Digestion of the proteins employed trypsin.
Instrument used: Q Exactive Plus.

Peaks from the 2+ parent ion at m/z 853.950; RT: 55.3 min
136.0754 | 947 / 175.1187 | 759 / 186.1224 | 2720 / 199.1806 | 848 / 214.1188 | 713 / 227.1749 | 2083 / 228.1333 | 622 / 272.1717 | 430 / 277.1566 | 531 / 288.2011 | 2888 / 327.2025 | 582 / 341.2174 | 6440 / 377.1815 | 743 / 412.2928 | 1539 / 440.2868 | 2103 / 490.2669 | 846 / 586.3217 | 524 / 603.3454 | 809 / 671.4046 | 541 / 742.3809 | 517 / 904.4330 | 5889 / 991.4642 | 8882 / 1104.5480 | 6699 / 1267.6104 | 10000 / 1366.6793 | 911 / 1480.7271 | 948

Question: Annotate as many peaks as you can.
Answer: {"175.1187": "y1", "288.2011": "y2", "904.4330": "y7", "991.4642": "y8", "1104.5480": "y9", "1267.6104": "y10", "1366.6793": "y11", "1480.7271": "y12", "227.1749": "b2", "341.2174": "b3", "440.2868": "b4", "603.3454": "b5", "586.3217": "b5-17", "199.1806": "a2", "412.2928": "a4", "186.1224": "int NV-28", "214.1188": "int NV", "228.1333": "int LN", "277.1566": "int YI", "327.2025": "int LNV", "377.1815": "int NVY", "490.2669": "int LNVY", "136.0754": "Y immonium"}

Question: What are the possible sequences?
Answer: {"LLNVYISPSWMDIR": "very high, 99%"}

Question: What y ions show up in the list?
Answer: y1, y2, y7, y8, y9, y10, y11 and y12.

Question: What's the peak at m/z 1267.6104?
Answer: The peak at m/z 1267.6104 is assigned to y10, which represents the last 10 residues (YISPSWMDIR), charge 1+.

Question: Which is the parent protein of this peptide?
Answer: Basement membrane-specific heparan sulfate proteoglycan core protein (NEZAVI_LOCUS5247, A0A9P0EID5), residues 1124 to 1137.